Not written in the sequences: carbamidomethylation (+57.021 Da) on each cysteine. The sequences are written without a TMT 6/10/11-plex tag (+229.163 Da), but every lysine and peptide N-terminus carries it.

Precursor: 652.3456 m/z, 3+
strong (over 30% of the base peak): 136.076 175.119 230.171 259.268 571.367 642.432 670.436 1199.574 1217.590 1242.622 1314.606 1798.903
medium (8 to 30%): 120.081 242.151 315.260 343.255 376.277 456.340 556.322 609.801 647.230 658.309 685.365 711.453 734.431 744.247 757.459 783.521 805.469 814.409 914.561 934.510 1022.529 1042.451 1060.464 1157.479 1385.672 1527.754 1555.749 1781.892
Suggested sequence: LIVDLMYEEGLAGM(+15.99)R
Certainty: 85%
Not ruled out: none found
Mods: oxidation on M14
Elemental formula: C83[13C]4H144N19[15N]O26S2
Theoretical neutral mass: 1954.0107 Da
Backbone bonds with an ion: 6 of 14
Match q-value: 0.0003
Neutral mass: 1954.015 Da
Annotated peaks: y1 = 175.119; b1 = 343.255; b2 = 456.340; b4 = 670.436; b5 = 783.521; b6 = 914.561; y6-CH4SO = 556.322; y7-CH4SO = 685.365; y8-CH4SO = 814.409; a1 = 315.260; imm(Y) = 136.076; intact tag = 230.171

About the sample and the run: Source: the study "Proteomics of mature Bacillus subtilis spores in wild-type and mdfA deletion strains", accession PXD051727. Organism: Bacillus subtilis PY79. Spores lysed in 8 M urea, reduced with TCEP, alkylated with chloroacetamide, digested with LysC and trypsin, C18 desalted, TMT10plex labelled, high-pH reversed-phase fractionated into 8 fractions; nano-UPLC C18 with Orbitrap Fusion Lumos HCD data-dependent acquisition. Sample conditions: strain: PY79; material: mature spores; extract: high pH reversed-phase peptide fraction; fraction: 4. Enzyme: trypsin.